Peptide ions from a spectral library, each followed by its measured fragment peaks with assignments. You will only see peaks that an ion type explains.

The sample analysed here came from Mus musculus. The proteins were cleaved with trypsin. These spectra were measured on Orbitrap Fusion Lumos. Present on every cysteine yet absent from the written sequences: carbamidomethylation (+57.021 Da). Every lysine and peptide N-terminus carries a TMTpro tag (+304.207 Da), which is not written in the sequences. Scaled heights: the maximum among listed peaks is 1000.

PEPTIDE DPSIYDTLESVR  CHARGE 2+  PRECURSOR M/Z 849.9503
136.076 68 = imm Y; 158.092 38 = y1-NH3; 175.120 187 = y1; 197.129 26 = internal-TL-H2O
215.139 26 = internal-TL; 274.188 26 = y2; 305.216 72 = whole tag; 361.220 125 = y3
420.243 313 = b1; 586.317 35 = b3-H2O; 603.352 36 = y5; 604.334 60 = b3
704.396 448 = y6; 717.414 111 = b4; 819.425 48 = y7; 880.478 32 = b5
982.487 46 = y8; 995.498 60 = b6; 1095.567 28 = y9; 1096.564 38 = y9 13C
1182.604 31 = y10; 1261.650 88 = y11-H2O; 1279.658 1000 = y11
Estimated probability: 99%

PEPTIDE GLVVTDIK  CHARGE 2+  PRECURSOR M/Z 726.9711
305.215 488 = whole tag; 362.238 432 = b1; 447.326 324 = a2; 451.324 716 = y1
475.320 749 = b2; 546.397 213 = a3; 564.406 567 = y2; 574.393 993 = b3
673.461 673 = b4; 679.432 270 = y3; 780.485 346 = y4; 879.550 251 = y5
889.539 1000 = b6; 1002.607 138 = b7
Estimated probability: 99%